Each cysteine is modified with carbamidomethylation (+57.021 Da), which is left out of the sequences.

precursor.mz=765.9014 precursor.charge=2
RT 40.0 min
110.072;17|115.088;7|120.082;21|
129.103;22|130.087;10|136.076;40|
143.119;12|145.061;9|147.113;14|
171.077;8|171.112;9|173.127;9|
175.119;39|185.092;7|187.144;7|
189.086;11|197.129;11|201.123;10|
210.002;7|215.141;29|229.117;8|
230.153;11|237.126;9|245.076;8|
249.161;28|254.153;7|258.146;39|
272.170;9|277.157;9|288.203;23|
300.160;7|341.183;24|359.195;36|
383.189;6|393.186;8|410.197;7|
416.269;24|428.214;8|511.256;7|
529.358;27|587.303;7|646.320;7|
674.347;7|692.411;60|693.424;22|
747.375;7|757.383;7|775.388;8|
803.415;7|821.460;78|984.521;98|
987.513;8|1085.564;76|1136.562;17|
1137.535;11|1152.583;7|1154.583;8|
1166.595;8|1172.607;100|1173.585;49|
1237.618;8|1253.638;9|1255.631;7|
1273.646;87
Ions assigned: {"y(1) +R": 175.119, "y(2) +L": 288.203, "y(3) +Q": 416.269, "y(5) +YL": 692.411, "y(6) +E": 821.460, "y(7) +Y": 984.521, "y(8) +T": 1085.564, "y(9) +S": 1172.607, "y(10) +T": 1273.646, "b(2) +SG": 145.061, "b(3) +I": 258.146, "b(4) +T": 359.195, "y(9)-H2O": 1154.583, "y(10)-H2O": 1255.631, "b(4)-H2O": 341.183, "b(5)-H2O": 428.214, "a(3)": 230.153, "precursor-NH3^2": 757.383, "GI-CO internal": 143.119, "TS-H2O internal": 171.077, "GI internal": 171.112, "IT-CO internal": 187.144, "TS internal": 189.086, "IT-H2O internal": 197.129, "IT internal": 215.141, "YL-CO internal": 249.161, "YL internal": 277.157, "immonium Y": 136.076}
Call: SGITSTYEYLQLR (0.99)
Chemical formula: C68H107N17O23
Mass error: +10.2 ppm
Intensity explained: 69%
Bond coverage: 10 of 12
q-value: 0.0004
Protein: Sodium-coupled monocarboxylate transporter 2 (SLC5A12, Q1EHB4)
Location: 106-118
Protein's organism: Homo sapiens
Precursor neutral mass: 1529.788 Da

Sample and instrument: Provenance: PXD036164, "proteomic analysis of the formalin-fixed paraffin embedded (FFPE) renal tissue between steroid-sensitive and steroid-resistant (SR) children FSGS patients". Organism: Homo sapiens. Conditions of this sample: material: kidney biopsy, formalin-fixed paraffin-embedded; clinical group: focal segmental glomerulosclerosis (children). The protease here was trypsin. The mass spectrometer used was Q Exactive HF, with HCD as the fragmentation method.